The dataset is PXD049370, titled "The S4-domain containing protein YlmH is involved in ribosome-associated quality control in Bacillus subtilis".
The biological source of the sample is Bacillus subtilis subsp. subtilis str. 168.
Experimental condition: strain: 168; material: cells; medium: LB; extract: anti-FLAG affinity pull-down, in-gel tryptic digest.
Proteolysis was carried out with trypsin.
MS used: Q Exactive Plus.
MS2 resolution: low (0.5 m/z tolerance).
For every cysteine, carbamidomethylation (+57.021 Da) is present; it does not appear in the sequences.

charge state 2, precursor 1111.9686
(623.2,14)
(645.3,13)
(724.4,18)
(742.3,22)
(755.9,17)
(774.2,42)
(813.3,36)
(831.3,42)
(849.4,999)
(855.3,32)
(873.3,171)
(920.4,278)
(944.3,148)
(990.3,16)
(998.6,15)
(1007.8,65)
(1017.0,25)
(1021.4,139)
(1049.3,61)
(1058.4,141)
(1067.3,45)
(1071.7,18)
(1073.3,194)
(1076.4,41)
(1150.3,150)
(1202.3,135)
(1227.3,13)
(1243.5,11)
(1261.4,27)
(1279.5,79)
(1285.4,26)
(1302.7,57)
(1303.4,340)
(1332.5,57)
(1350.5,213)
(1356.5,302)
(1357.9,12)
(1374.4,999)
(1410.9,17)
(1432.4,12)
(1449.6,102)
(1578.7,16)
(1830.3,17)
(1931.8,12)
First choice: Q[+0.9840]GEEEAEVAEETAPETETTTA (confident, 99%)
Modified residues: deamidation on Q1; Chemical formula: C89H139N21O45; Calculated monoisotopic mass: 2221.9234 Da; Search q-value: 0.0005; From protein: Small ribosomal subunit protein uS2 (rpsB, P21464); Residues: 226-246; Taxon: Bacillus subtilis
Marked peaks:
ion	m/z
b13	1374.4
y8	849.4
b12	1303.4
b13-H2O	1356.5
y9	920.4
y13	1350.5
b10	1073.3
b8	873.3
y11	1150.3
b9	944.3
y10	1021.4
b11	1202.3
y14	1449.6
y12	1279.5
y13-H2O	1332.5
y8-H2O	831.3
b7	774.2
b8-H2O	855.3
y12-H2O	1261.4
b12-H2O	1285.4
y6	623.2
b18	1931.8